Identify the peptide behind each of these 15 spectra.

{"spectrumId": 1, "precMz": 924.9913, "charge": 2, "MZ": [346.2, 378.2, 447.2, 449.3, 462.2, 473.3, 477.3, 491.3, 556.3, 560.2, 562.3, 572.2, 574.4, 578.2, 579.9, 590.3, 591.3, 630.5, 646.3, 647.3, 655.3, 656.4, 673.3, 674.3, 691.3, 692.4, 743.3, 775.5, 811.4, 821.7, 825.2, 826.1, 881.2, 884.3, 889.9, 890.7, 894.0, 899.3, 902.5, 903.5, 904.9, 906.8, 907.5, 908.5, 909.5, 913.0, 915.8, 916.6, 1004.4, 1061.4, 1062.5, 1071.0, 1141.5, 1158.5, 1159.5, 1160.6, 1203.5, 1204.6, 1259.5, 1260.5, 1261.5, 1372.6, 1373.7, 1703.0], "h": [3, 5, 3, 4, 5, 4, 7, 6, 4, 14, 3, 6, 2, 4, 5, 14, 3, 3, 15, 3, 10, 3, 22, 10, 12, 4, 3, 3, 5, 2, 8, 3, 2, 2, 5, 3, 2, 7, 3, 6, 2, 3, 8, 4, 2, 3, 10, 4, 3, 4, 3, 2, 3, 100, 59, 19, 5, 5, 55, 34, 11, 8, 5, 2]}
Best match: VTYLITPGTQEPSPAFK
Match confidence: 99%
Next best: none
Intensity explained: 71%
Observed mass: 1847.968 Da
Peak assignments: 346.2 -> b3-H2O+, 449.3 -> a4+, 462.2 -> y4+, 477.3 -> b4+, 562.3 -> a5+, 572.2 -> b5-H2O+, 579.9 -> y11++, 590.3 -> b5+, 591.3 -> b5+ iso1, 646.3 -> y6+, 647.3 -> y6+ iso1, 673.3 -> b6-H2O+, 674.3 -> b6-H2O+ iso1, 691.3 -> b6+, 692.4 -> b6+ iso1, 903.5 -> y8+, 915.8 -> precursor-H2O++, 1004.4 -> y9+, 1061.4 -> y10+, 1062.5 -> y10+ iso1, 1141.5 -> y11-NH3+, 1158.5 -> y11+, 1159.5 -> y11+ iso1, 1203.5 -> b11+, 1259.5 -> y12+, 1260.5 -> y12+ iso1, 1372.6 -> y13+, 1373.7 -> y13+ iso1

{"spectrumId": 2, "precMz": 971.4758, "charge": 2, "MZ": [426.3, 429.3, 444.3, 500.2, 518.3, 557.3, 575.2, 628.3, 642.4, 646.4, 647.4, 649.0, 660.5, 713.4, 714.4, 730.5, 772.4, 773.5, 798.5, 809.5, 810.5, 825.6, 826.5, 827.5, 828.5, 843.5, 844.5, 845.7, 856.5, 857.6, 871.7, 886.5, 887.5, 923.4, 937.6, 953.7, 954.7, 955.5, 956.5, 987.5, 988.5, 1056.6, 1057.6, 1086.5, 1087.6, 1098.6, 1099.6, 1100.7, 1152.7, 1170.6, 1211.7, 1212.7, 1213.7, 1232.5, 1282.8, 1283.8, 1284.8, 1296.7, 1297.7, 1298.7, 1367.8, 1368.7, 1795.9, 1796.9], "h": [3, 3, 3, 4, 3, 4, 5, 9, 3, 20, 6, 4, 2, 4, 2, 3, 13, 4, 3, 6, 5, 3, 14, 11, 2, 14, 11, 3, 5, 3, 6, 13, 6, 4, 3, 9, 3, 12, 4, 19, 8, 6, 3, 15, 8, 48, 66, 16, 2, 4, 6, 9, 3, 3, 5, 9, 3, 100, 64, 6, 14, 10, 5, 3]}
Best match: SLQDMAPIVTNPYM[+15.9949]AFK
Match confidence: 99%
Next best: none
Intensity explained: 57%
Observed mass: 1940.937 Da
Peak assignments: 426.3 -> b4-H2O+, 444.3 -> b4+, 557.3 -> b5-H2O+, 575.2 -> b5+, 628.3 -> b6-H2O+, 646.4 -> b6+, 647.4 -> b6+ iso1, 649.0 -> y11++, 772.4 -> y6+, 773.5 -> y6+ iso1, 856.5 -> b8+, 857.6 -> b8+ iso1, 871.7 -> y15++, 886.5 -> y7+, 887.5 -> y7+ iso1, 937.6 -> b9-H2O+, 955.5 -> b9+, 956.5 -> b9+ iso1, 987.5 -> y8+, 988.5 -> y8+ iso1, 1056.6 -> b10+, 1057.6 -> b10+ iso1, 1086.5 -> y9+, 1087.6 -> y9+ iso1, 1152.7 -> b11-H2O+, 1170.6 -> b11+, 1296.7 -> y11+, 1297.7 -> y11+ iso1, 1367.8 -> y12+, 1368.7 -> y12+ iso1, 1795.9 -> b16+, 1796.9 -> b16+ iso1

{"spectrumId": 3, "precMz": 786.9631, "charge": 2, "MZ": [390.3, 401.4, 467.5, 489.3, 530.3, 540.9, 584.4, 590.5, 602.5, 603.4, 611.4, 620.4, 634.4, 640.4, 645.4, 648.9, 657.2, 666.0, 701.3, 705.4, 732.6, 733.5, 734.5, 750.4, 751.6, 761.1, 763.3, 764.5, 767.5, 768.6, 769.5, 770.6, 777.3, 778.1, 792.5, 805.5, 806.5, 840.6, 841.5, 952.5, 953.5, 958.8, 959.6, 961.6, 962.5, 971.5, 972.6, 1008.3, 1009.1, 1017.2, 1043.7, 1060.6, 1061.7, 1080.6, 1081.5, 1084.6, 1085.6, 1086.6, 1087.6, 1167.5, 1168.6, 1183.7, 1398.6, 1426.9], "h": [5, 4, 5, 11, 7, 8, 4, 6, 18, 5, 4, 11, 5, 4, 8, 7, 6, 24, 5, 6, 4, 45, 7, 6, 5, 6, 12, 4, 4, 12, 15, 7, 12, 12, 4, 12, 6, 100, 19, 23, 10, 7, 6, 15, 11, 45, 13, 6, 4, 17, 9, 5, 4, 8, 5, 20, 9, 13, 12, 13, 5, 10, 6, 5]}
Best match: YLIVLMPVNNAVVK
Match confidence: 99%
Next best: none
Intensity explained: 47%
Observed mass: 1571.912 Da
Peak assignments: 390.3 -> b3+, 489.3 -> b4+, 530.3 -> y5+, 584.4 -> b5-H2O+, 602.5 -> b5+, 603.4 -> b5+ iso1, 648.9 -> y12++, 733.5 -> b6+, 734.5 -> b6+ iso1, 840.6 -> y8+, 841.5 -> y8+ iso1, 971.5 -> y9+, 972.6 -> y9+ iso1, 1043.7 -> b9+, 1084.6 -> y10+, 1085.6 -> y10+ iso1, 1183.7 -> y11+, 1426.9 -> b13+

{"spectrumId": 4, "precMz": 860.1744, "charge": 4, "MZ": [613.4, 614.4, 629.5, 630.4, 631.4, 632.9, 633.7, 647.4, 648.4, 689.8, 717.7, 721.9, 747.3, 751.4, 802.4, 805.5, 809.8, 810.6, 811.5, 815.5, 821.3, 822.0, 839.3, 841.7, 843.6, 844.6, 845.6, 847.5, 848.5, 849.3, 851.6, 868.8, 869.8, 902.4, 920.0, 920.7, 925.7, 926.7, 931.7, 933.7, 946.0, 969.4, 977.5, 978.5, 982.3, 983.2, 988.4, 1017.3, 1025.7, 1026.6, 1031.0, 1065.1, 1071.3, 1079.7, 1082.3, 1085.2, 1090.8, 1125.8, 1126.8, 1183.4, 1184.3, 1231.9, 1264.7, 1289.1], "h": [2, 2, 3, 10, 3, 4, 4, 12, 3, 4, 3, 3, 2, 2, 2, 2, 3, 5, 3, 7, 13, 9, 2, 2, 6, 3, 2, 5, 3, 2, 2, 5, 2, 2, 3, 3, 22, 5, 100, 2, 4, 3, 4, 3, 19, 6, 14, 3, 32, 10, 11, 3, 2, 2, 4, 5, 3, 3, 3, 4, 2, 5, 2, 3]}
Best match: GQYQGLSQDPNSLSNLDQDLPNNMIHQVAIK
Match confidence: 90%
Next best: none
Intensity explained: 27%
Observed mass: 3436.668 Da
Peak assignments: 630.4 -> b6-NH3+, 631.4 -> b6-NH3+ iso1, 647.4 -> b6+, 648.4 -> b6+ iso1, 821.3 -> y22+++, 977.5 -> b9+, 978.5 -> b9+ iso1, 982.3 -> y17++, 1025.7 -> y18++, 1031.0 -> b19++, 1264.7 -> y11+

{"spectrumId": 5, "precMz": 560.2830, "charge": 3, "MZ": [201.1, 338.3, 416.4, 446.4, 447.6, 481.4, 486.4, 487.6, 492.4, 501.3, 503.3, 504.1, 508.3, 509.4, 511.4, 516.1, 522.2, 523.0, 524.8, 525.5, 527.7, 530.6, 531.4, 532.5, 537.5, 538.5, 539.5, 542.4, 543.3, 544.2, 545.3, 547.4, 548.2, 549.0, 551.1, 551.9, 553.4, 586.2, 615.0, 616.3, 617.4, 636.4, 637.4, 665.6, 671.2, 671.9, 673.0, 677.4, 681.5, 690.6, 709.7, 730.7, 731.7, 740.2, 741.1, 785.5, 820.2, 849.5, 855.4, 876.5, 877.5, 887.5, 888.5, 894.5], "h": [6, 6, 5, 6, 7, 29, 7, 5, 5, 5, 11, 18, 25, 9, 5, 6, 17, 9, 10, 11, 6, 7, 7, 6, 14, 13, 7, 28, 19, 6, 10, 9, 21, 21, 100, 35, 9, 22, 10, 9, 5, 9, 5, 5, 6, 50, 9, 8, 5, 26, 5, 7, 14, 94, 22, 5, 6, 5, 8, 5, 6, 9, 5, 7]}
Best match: AEVSRLEEEQGIYR
Match confidence: 99%
Next best: none
Intensity explained: 29%
Observed mass: 1677.827 Da
Peak assignments: 201.1 -> b2+, 338.3 -> y2+, 447.6 -> y7++, 503.3 -> y8-H2O++, 508.3 -> y4+, 509.4 -> y4+ iso1, 522.2 -> b9++, 586.2 -> b10++, 615.0 -> b11++, 636.4 -> y5+, 690.6 -> y11++, 740.2 -> y12++, 785.5 -> b7+, 894.5 -> y7+

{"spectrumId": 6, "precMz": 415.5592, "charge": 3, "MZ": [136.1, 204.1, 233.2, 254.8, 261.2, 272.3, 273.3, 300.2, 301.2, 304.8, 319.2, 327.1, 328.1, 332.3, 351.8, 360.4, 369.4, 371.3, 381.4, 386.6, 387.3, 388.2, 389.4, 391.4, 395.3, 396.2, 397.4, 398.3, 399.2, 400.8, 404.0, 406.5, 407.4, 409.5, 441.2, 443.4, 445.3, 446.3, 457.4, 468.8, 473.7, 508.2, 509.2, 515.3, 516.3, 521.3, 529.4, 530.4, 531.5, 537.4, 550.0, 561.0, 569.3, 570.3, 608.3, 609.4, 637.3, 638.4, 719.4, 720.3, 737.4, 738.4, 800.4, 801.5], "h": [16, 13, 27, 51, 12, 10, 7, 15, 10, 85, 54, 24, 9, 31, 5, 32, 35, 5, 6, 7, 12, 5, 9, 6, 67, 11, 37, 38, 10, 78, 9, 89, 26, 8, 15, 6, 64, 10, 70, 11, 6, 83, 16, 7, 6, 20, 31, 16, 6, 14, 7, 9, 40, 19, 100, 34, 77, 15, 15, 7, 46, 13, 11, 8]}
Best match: HGSLLEYLQGK
Match confidence: 99%
Next best: none
Intensity explained: 63%
Observed mass: 1243.656 Da
Peak assignments: 136.1 -> Y immonium, 204.1 -> y2+, 254.8 -> b5++, 304.8 -> y5++, 319.2 -> b6++, 332.3 -> y3+, 369.4 -> y6++, 395.3 -> b4+, 396.2 -> b4+ iso1, 400.8 -> b7++, 409.5 -> precursor-H2O+++, 445.3 -> y4+, 446.3 -> y4+ iso1, 457.4 -> b8++, 508.2 -> b5+, 509.2 -> b5+ iso1, 521.3 -> b9++, 550.0 -> b10++, 608.3 -> y5+, 609.4 -> y5+ iso1, 637.3 -> b6+, 638.4 -> b6+ iso1, 719.4 -> y6-H2O+, 737.4 -> y6+, 738.4 -> y6+ iso1, 800.4 -> b7+

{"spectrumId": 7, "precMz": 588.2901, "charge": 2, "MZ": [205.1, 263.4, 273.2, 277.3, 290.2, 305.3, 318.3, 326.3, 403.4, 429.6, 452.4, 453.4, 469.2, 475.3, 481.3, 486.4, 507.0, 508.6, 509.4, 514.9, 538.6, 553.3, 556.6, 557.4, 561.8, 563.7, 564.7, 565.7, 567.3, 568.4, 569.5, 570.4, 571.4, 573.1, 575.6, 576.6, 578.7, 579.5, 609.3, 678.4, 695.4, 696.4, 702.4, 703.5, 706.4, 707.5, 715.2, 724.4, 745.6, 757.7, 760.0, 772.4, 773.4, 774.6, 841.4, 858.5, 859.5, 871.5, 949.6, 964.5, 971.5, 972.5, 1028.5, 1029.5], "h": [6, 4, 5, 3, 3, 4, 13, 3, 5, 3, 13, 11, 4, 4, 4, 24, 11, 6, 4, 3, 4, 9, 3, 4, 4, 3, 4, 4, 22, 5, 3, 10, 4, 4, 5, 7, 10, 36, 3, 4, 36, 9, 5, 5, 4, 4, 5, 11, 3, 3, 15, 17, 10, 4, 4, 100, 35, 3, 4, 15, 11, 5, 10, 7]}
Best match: FGIYQDFGTK
Match confidence: 99%
Next best: none
Intensity explained: 62%
Observed mass: 1174.566 Da
Peak assignments: 205.1 -> b2+, 290.2 -> a3+, 305.3 -> y3+, 318.3 -> b3+, 452.4 -> y4+, 481.3 -> b4+, 486.4 -> y8++, 567.3 -> y5+, 568.4 -> y5+ iso1, 579.5 -> precursor-H2O++, 609.3 -> b5+, 678.4 -> y6-NH3+, 695.4 -> y6+, 696.4 -> y6+ iso1, 706.4 -> b6-H2O+, 724.4 -> b6+, 841.4 -> y7-NH3+, 858.5 -> y7+, 859.5 -> y7+ iso1, 871.5 -> b7+, 971.5 -> y8+, 972.5 -> y8+ iso1, 1028.5 -> y9+, 1029.5 -> b9+

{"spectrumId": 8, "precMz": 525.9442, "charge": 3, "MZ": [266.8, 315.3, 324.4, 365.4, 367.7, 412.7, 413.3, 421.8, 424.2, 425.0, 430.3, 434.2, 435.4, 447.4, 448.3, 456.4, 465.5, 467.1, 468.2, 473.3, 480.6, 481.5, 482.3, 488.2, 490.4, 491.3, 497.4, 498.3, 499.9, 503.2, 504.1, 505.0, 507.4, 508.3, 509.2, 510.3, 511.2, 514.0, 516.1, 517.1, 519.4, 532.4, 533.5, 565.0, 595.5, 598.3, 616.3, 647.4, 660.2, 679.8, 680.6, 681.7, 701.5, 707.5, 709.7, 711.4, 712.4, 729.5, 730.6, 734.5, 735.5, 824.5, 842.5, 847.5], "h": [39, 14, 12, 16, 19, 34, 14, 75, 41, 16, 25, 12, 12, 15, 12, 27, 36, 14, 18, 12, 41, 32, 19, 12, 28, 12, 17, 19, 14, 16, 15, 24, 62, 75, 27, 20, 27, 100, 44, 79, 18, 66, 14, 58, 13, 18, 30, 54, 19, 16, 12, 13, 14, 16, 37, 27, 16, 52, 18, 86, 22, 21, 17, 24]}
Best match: EGFNPALISDPLFR
Match confidence: 99%
Next best: none
Intensity explained: 51%
Observed mass: 1574.811 Da
Peak assignments: 266.8 -> y4++, 324.4 -> y5++, 365.4 -> b7++, 421.8 -> b8++, 424.2 -> y7++, 430.3 -> b4-H2O+, 435.4 -> y3+, 465.5 -> b9++, 480.6 -> y8++, 514.0 -> b10-H2O++, 532.4 -> y4+, 533.5 -> y4+ iso1, 565.0 -> y10++, 598.3 -> b6-H2O+, 616.3 -> b6+, 647.4 -> y5+, 701.5 -> b13++, 711.4 -> b7-H2O+, 712.4 -> b7-H2O+ iso1, 729.5 -> b7+, 730.6 -> b7+ iso1, 734.5 -> y6+, 735.5 -> y6+ iso1, 824.5 -> b8-H2O+, 842.5 -> b8+, 847.5 -> y7+

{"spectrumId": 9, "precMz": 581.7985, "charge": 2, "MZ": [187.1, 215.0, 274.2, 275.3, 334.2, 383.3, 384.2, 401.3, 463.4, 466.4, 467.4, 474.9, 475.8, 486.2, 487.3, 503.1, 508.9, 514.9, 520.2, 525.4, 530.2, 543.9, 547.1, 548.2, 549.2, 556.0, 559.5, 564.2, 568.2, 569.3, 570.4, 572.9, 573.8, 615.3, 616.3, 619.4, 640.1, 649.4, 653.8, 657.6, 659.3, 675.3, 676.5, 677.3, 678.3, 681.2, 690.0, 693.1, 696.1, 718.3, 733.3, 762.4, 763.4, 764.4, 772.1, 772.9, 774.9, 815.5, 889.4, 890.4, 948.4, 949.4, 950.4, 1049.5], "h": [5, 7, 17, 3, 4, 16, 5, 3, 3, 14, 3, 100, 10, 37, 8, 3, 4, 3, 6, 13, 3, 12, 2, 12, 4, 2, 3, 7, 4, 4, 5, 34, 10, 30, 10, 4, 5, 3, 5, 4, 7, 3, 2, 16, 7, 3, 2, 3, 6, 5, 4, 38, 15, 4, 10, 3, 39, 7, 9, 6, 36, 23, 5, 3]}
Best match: ITWFEPDVR
Match confidence: 99%
Next best: none
Intensity explained: 68%
Observed mass: 1161.582 Da
Peak assignments: 187.1 -> a2+, 215.0 -> b2+, 274.2 -> y2+, 383.3 -> b3-H2O+, 401.3 -> b3+, 474.9 -> y7++, 486.2 -> y4+, 487.3 -> y4+ iso1, 520.2 -> a4+, 525.4 -> y8++, 530.2 -> b4-H2O+, 548.2 -> b4+, 549.2 -> b4+ iso1, 572.9 -> precursor-H2O++, 615.3 -> y5+, 616.3 -> y5+ iso1, 649.4 -> a5+, 659.3 -> b5-H2O+, 677.3 -> b5+, 678.3 -> b5+ iso1, 762.4 -> y6+, 763.4 -> y6+ iso1, 889.4 -> b7+, 890.4 -> b7+ iso1, 948.4 -> y7+, 949.4 -> y7+ iso1, 1049.5 -> y8+

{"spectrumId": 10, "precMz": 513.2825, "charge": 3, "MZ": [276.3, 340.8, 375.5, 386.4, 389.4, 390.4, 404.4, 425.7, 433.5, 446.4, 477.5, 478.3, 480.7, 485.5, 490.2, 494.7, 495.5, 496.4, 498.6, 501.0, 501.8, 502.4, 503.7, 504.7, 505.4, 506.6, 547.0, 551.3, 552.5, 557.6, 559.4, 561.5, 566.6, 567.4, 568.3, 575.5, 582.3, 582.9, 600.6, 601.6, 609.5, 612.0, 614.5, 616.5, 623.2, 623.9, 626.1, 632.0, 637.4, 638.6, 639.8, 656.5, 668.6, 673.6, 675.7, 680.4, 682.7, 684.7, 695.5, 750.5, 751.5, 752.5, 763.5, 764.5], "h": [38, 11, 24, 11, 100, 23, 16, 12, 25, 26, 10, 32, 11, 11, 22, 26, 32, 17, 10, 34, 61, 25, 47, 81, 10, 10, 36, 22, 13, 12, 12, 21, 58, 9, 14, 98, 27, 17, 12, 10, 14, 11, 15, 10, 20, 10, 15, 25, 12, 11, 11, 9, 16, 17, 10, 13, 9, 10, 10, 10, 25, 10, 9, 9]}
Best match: GLEHLSLDGNLLTR
Match confidence: 99%
Next best: none
Intensity explained: 33%
Observed mass: 1536.826 Da
Peak assignments: 276.3 -> y2+, 389.4 -> y3+, 390.4 -> y3+ iso1, 433.5 -> b8++, 502.4 -> y4+, 566.6 -> b11-H2O++, 575.5 -> b11++, 616.5 -> y5+, 632.0 -> b12++, 637.4 -> b6+, 673.6 -> y6+, 682.7 -> b13++, 684.7 -> y12++, 750.5 -> b7+

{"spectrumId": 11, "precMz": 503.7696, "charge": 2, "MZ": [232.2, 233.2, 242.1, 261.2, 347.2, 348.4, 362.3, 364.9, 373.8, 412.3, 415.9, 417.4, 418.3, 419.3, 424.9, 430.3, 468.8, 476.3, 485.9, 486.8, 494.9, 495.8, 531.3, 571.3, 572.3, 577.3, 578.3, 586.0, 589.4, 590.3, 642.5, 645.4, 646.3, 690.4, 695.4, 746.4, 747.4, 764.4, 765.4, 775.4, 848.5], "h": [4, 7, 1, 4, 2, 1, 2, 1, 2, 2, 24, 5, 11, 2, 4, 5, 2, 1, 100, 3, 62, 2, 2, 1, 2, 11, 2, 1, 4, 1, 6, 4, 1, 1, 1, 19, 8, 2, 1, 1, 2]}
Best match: FLTNLADGR
Match confidence: 99%
Next best: none
Intensity explained: 46%
Observed mass: 1005.525 Da
Peak assignments: 232.2 -> y2+, 233.2 -> a2+, 261.2 -> b2+, 347.2 -> y3+, 418.3 -> y4+, 419.3 -> y4+ iso1, 430.3 -> y8++, 476.3 -> b4+, 494.9 -> precursor-H2O++, 531.3 -> y5+, 572.3 -> b5-NH3+, 589.4 -> b5+, 590.3 -> b5+ iso1, 642.5 -> b6-H2O+, 645.4 -> y6+, 646.3 -> y6+ iso1, 746.4 -> y7+, 747.4 -> y7+ iso1

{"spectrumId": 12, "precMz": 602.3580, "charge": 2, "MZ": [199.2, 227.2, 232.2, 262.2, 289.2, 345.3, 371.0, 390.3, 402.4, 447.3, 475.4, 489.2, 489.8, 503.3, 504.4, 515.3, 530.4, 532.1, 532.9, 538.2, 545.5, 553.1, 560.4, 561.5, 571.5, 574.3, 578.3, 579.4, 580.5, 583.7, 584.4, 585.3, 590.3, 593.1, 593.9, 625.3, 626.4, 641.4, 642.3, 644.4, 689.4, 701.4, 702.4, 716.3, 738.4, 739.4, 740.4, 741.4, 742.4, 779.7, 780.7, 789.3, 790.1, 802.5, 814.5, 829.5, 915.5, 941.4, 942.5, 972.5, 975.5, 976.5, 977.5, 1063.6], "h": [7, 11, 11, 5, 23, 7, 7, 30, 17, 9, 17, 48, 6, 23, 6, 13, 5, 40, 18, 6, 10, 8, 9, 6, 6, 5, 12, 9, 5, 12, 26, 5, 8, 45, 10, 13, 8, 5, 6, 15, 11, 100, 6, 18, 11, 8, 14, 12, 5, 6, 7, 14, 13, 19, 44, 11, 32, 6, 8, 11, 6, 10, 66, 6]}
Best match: LLYIGELLGGR
Match confidence: 99%
Next best: none
Intensity explained: 58%
Protein: alpha-1,2-Mannosidase (A0A8W8L992)
Observed mass: 1202.701 Da
Peak assignments: 199.2 -> a2+, 227.2 -> b2+, 232.2 -> y2+, 289.2 -> y3+, 390.3 -> b3+, 402.4 -> y4+, 475.4 -> a4+, 489.2 -> y9++, 503.3 -> b4+, 504.4 -> b4+ iso1, 515.3 -> y5+, 560.4 -> b5+, 593.1 -> precursor-H2O++, 644.4 -> y6+, 689.4 -> b6+, 701.4 -> y7+, 702.4 -> y7+ iso1, 802.5 -> b7+, 814.5 -> y8+, 915.5 -> b8+, 972.5 -> b9+, 977.5 -> y9+

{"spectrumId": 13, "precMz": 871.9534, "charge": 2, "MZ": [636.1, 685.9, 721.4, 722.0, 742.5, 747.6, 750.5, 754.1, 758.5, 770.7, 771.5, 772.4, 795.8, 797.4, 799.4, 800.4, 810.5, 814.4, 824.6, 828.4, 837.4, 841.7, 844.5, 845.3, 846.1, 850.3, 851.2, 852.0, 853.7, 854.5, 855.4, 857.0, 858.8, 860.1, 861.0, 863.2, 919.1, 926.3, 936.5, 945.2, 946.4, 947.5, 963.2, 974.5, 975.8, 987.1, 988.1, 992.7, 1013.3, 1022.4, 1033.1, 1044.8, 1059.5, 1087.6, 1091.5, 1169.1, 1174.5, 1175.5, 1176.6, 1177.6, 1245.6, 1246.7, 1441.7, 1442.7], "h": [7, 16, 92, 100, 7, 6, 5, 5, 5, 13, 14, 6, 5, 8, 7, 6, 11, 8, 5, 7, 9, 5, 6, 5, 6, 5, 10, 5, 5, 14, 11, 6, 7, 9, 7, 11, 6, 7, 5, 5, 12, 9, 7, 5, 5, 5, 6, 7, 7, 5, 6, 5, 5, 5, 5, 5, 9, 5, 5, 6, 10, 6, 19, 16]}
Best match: DSVPVADIFYAFSALK
Match confidence: 99%
Next best: none
Intensity explained: 33%
Observed mass: 1741.892 Da
Peak assignments: 721.4 -> y13++, 797.4 -> b8+, 799.4 -> y7+, 814.4 -> y15++, 926.3 -> b9-H2O+, 946.4 -> y8+, 947.5 -> y8+ iso1, 1059.5 -> y9+, 1174.5 -> y10+, 1175.5 -> y10+ iso1, 1245.6 -> y11+, 1246.7 -> y11+ iso1, 1441.7 -> y13+, 1442.7 -> y13+ iso1

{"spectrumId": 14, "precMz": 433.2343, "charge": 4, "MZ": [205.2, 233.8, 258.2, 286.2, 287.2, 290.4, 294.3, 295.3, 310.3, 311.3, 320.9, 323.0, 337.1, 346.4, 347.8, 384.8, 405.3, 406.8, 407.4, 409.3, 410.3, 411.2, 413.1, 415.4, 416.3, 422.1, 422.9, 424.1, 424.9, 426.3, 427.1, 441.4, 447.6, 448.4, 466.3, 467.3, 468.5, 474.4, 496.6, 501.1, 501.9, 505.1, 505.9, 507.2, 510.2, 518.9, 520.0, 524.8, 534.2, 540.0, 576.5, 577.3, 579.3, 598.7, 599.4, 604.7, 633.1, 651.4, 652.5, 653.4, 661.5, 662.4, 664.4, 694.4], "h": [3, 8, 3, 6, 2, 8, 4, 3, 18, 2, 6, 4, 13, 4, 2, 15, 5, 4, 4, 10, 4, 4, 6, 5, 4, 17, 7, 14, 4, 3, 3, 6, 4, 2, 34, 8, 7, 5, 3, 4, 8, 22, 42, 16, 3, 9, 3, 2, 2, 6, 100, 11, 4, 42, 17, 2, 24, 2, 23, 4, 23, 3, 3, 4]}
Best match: SDAVHKLDAVDLGVYK
Match confidence: 90%
Next best: none
Intensity explained: 45%
Observed mass: 1728.908 Da
Peak assignments: 233.8 -> y4++, 290.4 -> y5++, 310.3 -> y2+, 384.8 -> b11+++, 409.3 -> y3+, 410.3 -> y3+ iso1, 466.3 -> y4+, 467.3 -> y4+ iso1, 518.9 -> b10++, 576.5 -> b11++, 579.3 -> y5+, 633.1 -> b12++, 652.5 -> b13-H2O++, 661.5 -> b13++, 694.4 -> y6+

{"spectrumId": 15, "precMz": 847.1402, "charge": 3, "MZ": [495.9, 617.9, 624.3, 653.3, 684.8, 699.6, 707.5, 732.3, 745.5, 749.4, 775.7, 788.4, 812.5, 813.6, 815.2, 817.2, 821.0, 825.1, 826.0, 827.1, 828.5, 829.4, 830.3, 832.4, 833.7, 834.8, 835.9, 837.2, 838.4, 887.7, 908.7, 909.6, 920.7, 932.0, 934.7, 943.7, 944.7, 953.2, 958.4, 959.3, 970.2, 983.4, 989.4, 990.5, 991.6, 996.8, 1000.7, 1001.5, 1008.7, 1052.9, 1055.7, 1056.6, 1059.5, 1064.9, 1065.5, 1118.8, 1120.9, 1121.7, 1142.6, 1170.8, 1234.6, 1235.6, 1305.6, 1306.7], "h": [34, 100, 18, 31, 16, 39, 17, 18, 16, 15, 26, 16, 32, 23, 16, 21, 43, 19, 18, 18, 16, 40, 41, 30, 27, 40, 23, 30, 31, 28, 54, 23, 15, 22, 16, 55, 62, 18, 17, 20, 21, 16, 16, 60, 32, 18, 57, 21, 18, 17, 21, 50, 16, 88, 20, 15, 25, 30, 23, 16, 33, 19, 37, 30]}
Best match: ANLIQIAPHLAYPFPIM[+15.9949]LPIYK
Match confidence: 90%
Next best: none
Intensity explained: 42%
Protein: Glycerol-3-phosphate dehydrogenase (A0A8W8L148)
Observed mass: 2538.399 Da
Peak assignments: 495.9 -> y8++, 617.9 -> y10++, 653.3 -> b6+ or b12++, 699.6 -> y11++, 707.5 -> b7-NH3+, 775.7 -> b14++, 908.7 -> y15++, 943.7 -> y16++, 958.4 -> b9+, 990.5 -> y8+, 991.6 -> y8+ iso1, 1000.7 -> y17++, 1059.5 -> b19++, 1064.9 -> y18++, 1142.6 -> b11+, 1234.6 -> y10+, 1235.6 -> y10+ iso1, 1305.6 -> b12+, 1306.7 -> b12+ iso1

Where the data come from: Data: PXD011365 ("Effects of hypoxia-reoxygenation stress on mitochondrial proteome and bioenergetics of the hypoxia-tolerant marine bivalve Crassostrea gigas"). Source species: Magallana gigas. Digestion was done with trypsin. MS2 resolution: low (0.5 m/z tolerance).